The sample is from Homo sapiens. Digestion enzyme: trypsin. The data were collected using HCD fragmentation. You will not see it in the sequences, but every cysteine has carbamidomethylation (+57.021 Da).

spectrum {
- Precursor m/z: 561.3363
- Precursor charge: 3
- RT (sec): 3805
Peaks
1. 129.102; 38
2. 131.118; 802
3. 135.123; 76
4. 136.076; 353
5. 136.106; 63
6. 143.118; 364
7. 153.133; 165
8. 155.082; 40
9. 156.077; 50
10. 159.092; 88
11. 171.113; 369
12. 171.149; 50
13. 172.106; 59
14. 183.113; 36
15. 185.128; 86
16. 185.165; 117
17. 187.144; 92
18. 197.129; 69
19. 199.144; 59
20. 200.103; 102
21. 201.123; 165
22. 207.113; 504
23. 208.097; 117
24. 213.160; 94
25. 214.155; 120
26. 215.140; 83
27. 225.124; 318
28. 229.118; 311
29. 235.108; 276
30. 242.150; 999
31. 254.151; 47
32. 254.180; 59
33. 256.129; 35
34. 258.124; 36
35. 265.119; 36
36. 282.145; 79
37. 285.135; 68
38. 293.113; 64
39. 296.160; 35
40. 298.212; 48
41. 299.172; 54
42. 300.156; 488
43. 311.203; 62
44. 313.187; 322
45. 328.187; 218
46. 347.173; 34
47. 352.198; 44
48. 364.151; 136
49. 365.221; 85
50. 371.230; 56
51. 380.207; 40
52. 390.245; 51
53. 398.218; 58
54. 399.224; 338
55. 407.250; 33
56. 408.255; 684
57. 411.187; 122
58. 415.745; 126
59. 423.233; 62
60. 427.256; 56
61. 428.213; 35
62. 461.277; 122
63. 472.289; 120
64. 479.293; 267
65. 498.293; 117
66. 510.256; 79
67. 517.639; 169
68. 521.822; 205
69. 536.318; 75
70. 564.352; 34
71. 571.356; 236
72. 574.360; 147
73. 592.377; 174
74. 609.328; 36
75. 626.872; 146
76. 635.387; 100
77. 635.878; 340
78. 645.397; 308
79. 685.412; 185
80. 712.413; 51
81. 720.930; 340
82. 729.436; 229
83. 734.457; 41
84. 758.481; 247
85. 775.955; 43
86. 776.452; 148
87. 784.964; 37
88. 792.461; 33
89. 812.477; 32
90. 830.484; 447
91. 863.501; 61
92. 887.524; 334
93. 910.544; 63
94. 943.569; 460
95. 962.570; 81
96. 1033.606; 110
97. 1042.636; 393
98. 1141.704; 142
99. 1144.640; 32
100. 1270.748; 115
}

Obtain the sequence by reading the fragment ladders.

Since the precursor at m/z 561.3363 has charge 3+, its neutral mass is 1680.987 Da.

y-ion ladder, read starting at the C-terminus, from H2O plus a proton (19.018):
y1 153.133: +134.115 = K(+6.02)
y2 254.180: +101.047 = T
y3 311.203: +57.023 = G
y4 408.255: +97.052 = P
y5 479.293: +71.038 = A
y6 592.377: +113.084 = L/I
y7 729.436: +137.059 = H
y8 830.484: +101.048 = T
y9 943.569: +113.085 = L/I
y10 1042.636: +99.067 = V
y11 1141.704: +99.068 = V
y12 1270.748: +129.044 = E
Gap from the last y ion to MH+: 411.25 = a gap (residues unknown)

b series, N-terminal end first, starting from the mass of a proton (1.007):
b2 242.150: +241.143 = a gap (could be L/I + Q, in either order)
b3 313.187: +71.037 = A

Between the cleavages of b 313.187 and y 1270.748, by the precursor mass: 99.07 = V

Reading, N- to C-terminus: (241.143 Da)AVEVVLTHLAPGTK(+6.02) (unresolved stretches are given as masses). Any L could be I.

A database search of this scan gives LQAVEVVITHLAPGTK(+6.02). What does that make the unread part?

The gap of 241.143 is LQ, calculated 241.143.
The whole peptide comes to 1680.987 Da, against 1680.987 measured.

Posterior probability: 99%
Peak annotations: 135.123 y_1-H2O+; 136.106 y_1-NH3+; 143.118 int AV-CO; 153.133 y_1+; 155.082 int PG; 171.113 int AV; 171.149 int VV-CO; 172.106 int QA-CO; 185.128 int LA; 185.165 int VI-CO; 187.144 int IT-CO; 197.129 int IT-H2O; 199.144 int VV; 200.103 int QA; 201.123 int VE-CO; 213.160 int VI; 214.155 a_2+; 215.140 int IT; 225.124 b_2-NH3+; 229.118 int VE; 242.150 b_2+; 254.180 y_2+; 256.129 int PGT; 282.145 int AVE-H2O; 296.160 b_3-NH3+; 299.172 int QAV; 300.156 int AVE; 311.203 y_3+; 313.187 b_3+; 328.187 int VEV; 352.198 int ITH; 365.221 y_7++; 390.245 y_4-H2O+; 399.224 int AVEV; 408.255 y_4+; 415.745 y_8++; 423.233 int THLA; 427.256 int VEVV; 428.213 int QAVE; 461.277 y_5-H2O+; 472.289 y_9++; 479.293 y_5+; 521.822 y_10++; 571.356 y_11++; 592.377 y_6+; 626.872 y_12-H2O++; 635.878 y_12++; 685.412 y_13++; 712.413 y_7-NH3+; 720.930 y_14++; 729.436 y_7+; 775.955 y_15-H2O++; 776.452 y_15-NH3++; 784.964 y_15++; 812.477 y_8-H2O+; 830.484 y_8+; 943.569 y_9+; 1042.636 y_10+; 1141.704 y_11+; 1270.748 y_12+